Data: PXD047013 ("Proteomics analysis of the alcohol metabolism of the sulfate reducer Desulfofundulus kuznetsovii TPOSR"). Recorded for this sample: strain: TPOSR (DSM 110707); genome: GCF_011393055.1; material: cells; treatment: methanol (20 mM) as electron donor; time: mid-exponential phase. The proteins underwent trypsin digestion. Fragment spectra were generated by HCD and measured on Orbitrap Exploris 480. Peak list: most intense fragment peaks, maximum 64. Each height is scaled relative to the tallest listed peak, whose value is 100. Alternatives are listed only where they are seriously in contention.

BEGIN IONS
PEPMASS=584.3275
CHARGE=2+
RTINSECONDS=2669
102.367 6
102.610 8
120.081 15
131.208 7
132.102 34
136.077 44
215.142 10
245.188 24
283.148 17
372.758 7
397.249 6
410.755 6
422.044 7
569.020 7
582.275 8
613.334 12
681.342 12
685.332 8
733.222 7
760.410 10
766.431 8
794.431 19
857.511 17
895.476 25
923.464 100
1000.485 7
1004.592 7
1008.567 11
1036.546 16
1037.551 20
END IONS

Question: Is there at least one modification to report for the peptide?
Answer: Negative.

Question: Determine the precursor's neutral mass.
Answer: Multiplying (m/z − 1.00728) by 2 gives a neutral mass of 1166.640 Da.

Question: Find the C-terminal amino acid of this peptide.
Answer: Leucine or isoleucine (L/I)

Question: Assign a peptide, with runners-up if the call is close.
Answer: YFDRVLELL
Est. probability: 99%
Competing matches: n/a

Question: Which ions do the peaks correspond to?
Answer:
* 120.08 = immonium F
* 132.10 = y1+
* 136.08 = immonium Y
* 245.19 = y2+
* 283.15 = a2+
* 582.28 = b4+
* 681.34 = b5+
* 766.43 = a6+
* 794.43 = b6+
* 857.51 = y7+
* 895.48 = a7+
* 923.46 = b7+
* 1004.59 = y8+
* 1036.55 = b8+
* 1037.55 = b8+ M+1

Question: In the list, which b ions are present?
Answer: b4, b5, b6, b7 and b8.